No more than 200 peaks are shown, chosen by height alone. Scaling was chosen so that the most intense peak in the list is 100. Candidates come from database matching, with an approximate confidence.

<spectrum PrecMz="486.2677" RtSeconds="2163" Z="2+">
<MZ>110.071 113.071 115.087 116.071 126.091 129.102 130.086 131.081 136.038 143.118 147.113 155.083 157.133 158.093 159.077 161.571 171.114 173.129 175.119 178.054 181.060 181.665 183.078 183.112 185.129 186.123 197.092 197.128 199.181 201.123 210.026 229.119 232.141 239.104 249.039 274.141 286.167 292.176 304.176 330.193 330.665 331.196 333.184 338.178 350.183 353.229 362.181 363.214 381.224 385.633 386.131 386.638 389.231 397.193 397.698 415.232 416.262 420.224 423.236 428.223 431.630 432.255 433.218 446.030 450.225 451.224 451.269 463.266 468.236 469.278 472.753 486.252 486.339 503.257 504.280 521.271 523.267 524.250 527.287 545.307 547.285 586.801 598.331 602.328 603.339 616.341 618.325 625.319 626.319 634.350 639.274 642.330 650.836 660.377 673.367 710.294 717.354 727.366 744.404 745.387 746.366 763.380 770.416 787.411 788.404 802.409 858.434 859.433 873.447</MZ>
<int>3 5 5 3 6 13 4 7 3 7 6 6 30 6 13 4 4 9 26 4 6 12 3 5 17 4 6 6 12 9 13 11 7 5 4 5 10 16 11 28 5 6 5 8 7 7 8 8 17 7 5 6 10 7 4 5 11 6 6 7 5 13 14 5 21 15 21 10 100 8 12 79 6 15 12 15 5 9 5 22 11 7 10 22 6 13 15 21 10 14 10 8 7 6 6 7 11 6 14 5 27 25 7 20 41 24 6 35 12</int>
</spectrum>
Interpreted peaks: 157.13 a2; 158.09 y1-NH3; 175.12 y1; 185.13 b2; 416.26 y4; 527.29 y5-H2O; 545.31 y5; 602.33 y6; 787.41 y8; 858.43 y9
Call: LAGQGEAGLR (prob. 90%)
Modified residues: none
Chemical formula: C40H70N14O14
Monoisotopic mass: 970.5196 Da
Mass error: +1.3 ppm
Source protein: Chaperone protein DnaJ 1 (dnaJ1, P9WNV9)
Residues: 261-270
Protein's organism: Mycobacterium tuberculosis

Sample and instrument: The sample was sourced from Mycobacterium tuberculosis H37Rv. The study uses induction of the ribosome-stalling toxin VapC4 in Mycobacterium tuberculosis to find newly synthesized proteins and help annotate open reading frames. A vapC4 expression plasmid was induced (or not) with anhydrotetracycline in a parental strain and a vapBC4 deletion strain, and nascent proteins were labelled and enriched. The proteins underwent trypsin digestion. The mass spectrometer used for acquisition was Orbitrap Eclipse.